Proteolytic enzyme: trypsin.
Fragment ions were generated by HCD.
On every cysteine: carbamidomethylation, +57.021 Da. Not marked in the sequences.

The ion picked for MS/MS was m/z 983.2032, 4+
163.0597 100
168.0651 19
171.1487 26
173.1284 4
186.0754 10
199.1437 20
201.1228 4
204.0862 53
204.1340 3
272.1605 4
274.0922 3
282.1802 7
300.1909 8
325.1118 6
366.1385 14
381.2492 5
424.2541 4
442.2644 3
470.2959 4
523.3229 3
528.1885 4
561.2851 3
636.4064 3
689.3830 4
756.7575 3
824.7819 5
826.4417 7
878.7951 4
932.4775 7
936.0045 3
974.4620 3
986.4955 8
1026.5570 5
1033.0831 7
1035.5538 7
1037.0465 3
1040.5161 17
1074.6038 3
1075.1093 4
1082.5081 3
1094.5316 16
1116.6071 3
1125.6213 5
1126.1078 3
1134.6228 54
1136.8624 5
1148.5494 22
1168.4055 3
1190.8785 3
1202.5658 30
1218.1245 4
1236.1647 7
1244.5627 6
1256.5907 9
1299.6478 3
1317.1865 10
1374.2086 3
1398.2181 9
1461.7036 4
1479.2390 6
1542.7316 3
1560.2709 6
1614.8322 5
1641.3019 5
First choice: VVTVAALGTN[Glycan:HexNAc2Hex9]ISIHKDEIGK
Estimated confidence: 90%
Formula: C161H273N27O84
Calculated mass: 3928.7921 Da
Precursor error: -2.1 ppm
Intensity explained: 51%
Cleavages seen: 8 of 19
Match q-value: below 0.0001
Neutral mass: 3928.784 Da
Order not shown by the fragments: V4-A5, A6-I11, S12-I13, D16-I18, G19-K20
Annotation: 168.07 is ox HexNAc-2H2O | 171.15 is a(2) | 173.13 is int(VT-CO) | 186.08 is ox HexNAc-H2O | 199.14 is b(2) | 201.12 is int(VT) | 204.09 is ox HexNAc | 204.13 is y(2) | 272.16 is int(TVA) | 282.18 is b(3)-H2O | 300.19 is b(3) | 366.14 is ox HexHexNAc | 381.25 is b(4)-H2O | 470.30 is b(5) | 523.32 is b(6)-H2O | 528.19 is ox Hex2HexNAc | 561.29 is y(5) | 636.41 is b(7)-H2O | 689.38 is y(6) | 756.76 is Y1³⁺ | 826.44 is y(7) | 932.48 is Y4³⁺ | 986.50 is Y5³⁺ | 1026.56 is y(9) | 1033.08 is Y0²⁺ | 1134.62 is Y1²⁺ | 1236.16 is Y2²⁺ | 1317.19 is Y3²⁺ | 1398.22 is Y4²⁺ | 1479.24 is Y5²⁺